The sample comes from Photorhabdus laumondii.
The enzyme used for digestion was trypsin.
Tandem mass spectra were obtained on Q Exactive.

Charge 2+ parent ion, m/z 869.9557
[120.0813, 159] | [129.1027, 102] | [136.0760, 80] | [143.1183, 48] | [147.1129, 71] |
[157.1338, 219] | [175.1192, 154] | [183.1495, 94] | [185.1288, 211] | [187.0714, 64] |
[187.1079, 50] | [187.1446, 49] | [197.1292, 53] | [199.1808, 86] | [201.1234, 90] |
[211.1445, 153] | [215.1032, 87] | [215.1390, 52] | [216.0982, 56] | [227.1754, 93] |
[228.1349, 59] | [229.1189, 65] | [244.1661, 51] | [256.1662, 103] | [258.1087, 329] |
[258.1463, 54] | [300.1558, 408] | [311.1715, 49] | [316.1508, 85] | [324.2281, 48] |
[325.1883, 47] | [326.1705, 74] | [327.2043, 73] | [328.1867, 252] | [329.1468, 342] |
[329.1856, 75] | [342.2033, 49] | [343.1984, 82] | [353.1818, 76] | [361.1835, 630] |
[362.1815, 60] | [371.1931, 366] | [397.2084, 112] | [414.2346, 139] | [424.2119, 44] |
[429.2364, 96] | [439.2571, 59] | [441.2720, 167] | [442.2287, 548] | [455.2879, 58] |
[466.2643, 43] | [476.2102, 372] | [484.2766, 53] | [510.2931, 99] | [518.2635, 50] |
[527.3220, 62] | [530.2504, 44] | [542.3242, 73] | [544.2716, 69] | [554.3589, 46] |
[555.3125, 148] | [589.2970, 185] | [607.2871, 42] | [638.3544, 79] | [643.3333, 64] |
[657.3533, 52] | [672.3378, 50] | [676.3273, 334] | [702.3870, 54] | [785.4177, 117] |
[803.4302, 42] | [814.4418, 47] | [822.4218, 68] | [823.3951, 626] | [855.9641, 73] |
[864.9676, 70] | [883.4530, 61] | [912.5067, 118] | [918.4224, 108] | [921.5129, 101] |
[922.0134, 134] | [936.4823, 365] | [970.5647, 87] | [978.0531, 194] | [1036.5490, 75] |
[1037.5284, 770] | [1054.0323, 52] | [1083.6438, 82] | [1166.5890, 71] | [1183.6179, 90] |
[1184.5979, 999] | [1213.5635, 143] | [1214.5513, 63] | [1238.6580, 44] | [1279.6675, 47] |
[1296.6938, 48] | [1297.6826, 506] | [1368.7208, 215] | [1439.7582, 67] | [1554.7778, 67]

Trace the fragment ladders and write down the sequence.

Neutral precursor mass: 1737.897 Da, from m/z 869.9557 at charge 2+.

Series: y; read from: C-terminus; start: water plus a proton (19.018):
y1 175.1192: +156.1014 = R
y? 361.1835: +186.0643 = a gap, perhaps W, or A + D, or E + G
y? 476.2102: +115.0267 = a mass that would fit D
y? 589.2970: +113.0868 = L/I
y? 676.3273: +87.0303 = S
y? 823.3951: +147.0678 = F
y? 936.4823: +113.0872 = L/I
y? 1037.5284: +101.0461 = T
y? 1184.5979: +147.0695 = F
y? 1297.6826: +113.0847 = L/I
y? 1368.7208: +71.0382 = A
y? 1439.7582: +71.0374 = A
y? 1554.7778: +115.0196 = D
MH+ - last y ion: 184.13 = a gap, perhaps A + L/I

The b series is read from the N-terminus and starts from a proton (1.007):
b2 185.1288: +184.1215 = a gap, perhaps A + L/I
b3 300.1558: +115.0270 = D
b4 371.1931: +71.0373 = A
b5 442.2287: +71.0356 = A
b6 555.3125: +113.0838 = L/I
b7 702.3870: +147.0745 = F
b8 803.4302: +101.0432 = T

Together the steps give <gap 184.1215>DAALFTLFSL<gap 115.0267><gap 186.0643>R, with each open stretch written as its mass. Read L as L or I.

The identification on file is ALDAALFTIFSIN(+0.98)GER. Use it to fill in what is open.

Gap 184.1215 -> AL (184.121)
Gap 115.0267 -> N(+0.98) (115.027)
Gap 186.0643 -> GE (186.064)
Total: 1737.894 Da calculated, 1737.897 Da from the precursor.

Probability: 99%
Fragment ions: 1184.60 -> y10, 1037.53 -> y9, 361.18 -> y3, 823.40 -> y7, 442.23 -> b5, 1297.68 -> y11, 300.16 -> b3, 476.21 -> y4, 371.19 -> b4, 936.48 -> y8, 676.33 -> y6, 258.11 -> int DAA, 157.13 -> a2, 1368.72 -> y12, 185.13 -> b2, 589.30 -> y5, 120.08 -> Imm-F, 175.12 -> y1, 555.31 -> b6, 414.23 -> a5, 785.42 -> b8-H2O, 256.17 -> int AAL, 201.12 -> int SI, 316.15 -> int SIN(+0.98), 343.20 -> a4, 353.18 -> b4-H2O, 1166.59 -> y10-H2O, 1554.78 -> y14, 1439.76 -> y13, 229.12 -> int LD, 187.07 -> int DA, 527.32 -> a6, 362.18 -> y3 isotope, 702.39 -> b7, 197.13 -> int TI-H2O, 215.14 -> int TI, 187.14 -> int TI-CO, 1279.67 -> y11-H2O, 803.43 -> b8